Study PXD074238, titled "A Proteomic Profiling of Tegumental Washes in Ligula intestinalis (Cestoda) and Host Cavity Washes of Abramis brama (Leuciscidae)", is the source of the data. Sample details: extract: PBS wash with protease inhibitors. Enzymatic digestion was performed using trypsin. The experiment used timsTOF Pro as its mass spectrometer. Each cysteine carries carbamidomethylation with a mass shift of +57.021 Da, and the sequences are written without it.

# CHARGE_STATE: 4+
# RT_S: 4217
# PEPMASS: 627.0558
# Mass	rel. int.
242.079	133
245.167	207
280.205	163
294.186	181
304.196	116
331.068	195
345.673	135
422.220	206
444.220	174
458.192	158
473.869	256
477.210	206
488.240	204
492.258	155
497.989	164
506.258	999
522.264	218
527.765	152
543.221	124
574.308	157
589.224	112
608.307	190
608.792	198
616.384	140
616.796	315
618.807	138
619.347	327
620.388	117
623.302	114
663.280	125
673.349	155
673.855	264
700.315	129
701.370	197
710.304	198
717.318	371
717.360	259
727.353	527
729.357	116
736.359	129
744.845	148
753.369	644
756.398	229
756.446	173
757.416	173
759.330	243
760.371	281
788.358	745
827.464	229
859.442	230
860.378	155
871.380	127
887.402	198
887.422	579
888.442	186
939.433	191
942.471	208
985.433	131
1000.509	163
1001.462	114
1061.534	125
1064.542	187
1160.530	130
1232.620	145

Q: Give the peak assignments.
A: 294.186 = y2+ | 506.258 = y4+ | 619.347 = y5+ | 756.398 = y6+ | 1061.534 = y9+ | 1232.620 = y11+ | 616.796 = y11++ | 673.349 = y12++ | 753.369 = y13++ | 859.442 = y15++ | 717.318 = b7+ | 788.358 = b8+ | 887.422 = b9+ | 444.220 = b9++ | 1000.509 = b10+ | 1160.530 = b11+ | 522.264 = y9-H2O++ | 744.845 = y13-NH3++ | 589.224 = int(PGDGFD)

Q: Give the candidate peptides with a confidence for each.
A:
  KPGDGFDAVICLGNSFAHLPDFK [confident]

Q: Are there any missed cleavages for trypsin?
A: There are none.

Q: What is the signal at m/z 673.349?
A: What appears at m/z 673.349 is y12++, namely the last 12 residues (LGNSFAHLPDFK), charge 2+.

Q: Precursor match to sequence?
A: m/z (calc) = 627.0612; error = -8.7 ppm.

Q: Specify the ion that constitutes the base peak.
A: The ion at m/z 506.258 is y4+, corresponding to the last 4 residues (PDFK), charge 1+.